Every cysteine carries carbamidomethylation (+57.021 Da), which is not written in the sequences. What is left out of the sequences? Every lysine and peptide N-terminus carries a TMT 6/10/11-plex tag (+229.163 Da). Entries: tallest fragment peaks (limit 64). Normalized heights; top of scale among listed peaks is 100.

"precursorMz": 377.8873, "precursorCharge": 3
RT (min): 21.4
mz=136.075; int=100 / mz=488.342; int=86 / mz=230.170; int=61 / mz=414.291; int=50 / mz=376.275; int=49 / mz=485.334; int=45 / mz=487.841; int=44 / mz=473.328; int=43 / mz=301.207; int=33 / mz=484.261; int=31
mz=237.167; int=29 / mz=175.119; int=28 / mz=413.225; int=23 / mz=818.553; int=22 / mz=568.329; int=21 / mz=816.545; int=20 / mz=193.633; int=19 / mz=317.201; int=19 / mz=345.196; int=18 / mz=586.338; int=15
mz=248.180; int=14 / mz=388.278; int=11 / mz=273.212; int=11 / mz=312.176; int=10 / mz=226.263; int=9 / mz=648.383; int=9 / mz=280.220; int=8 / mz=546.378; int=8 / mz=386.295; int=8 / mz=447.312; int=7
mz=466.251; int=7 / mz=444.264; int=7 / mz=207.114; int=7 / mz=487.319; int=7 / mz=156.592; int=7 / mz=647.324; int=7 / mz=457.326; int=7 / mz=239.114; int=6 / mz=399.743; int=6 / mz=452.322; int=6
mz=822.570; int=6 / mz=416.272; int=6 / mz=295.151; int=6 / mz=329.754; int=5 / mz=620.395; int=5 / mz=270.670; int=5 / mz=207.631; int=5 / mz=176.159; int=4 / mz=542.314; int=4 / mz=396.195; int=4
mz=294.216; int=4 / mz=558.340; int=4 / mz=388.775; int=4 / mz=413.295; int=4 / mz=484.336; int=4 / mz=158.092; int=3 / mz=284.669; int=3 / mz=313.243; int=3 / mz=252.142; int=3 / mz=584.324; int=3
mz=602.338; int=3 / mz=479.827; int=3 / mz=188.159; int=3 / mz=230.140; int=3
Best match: AIAYATHR, 0.99
Mods: only the fixed ones; Formula: C48[13C]4H83N14[15N]O13; Calculated monoisotopic mass: 1130.6399 Da; Precursor error: +0.1 ppm; Protein: Proteasome subunit beta type-8 (PSMB8, P28062); Taxon: Homo sapiens; Observed mass: 1130.640 Da; Residues the ladder does not order: none
Fragment ions: 175.119 is y_1, 312.176 is y_2, 156.592 is y_2²⁺, 413.225 is y_3, 207.114 is y_3²⁺, 484.261 is y_4, 647.324 is y_5, 301.207 is b_1, 414.291 is b_2, 648.383 is b_4, 158.092 is y_1-NH3, 295.151 is y_2-NH3, 396.195 is y_3-NH3, 466.251 is y_4-H2O, 273.212 is a_1, 386.295 is a_2, 620.395 is a_4, 136.075 is imm. Y, 230.170 is cleaved tag

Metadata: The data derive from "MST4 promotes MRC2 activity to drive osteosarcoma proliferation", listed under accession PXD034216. Species sampled: Homo sapiens. Sample details: strain: SaOS-2; material: osteosarcoma cells; tmt mix: MST4 overexpression and empty vector control, three replicates each. The sample was digested using trypsin. Acquisition details: instrument Orbitrap Fusion, fragmentation HCD.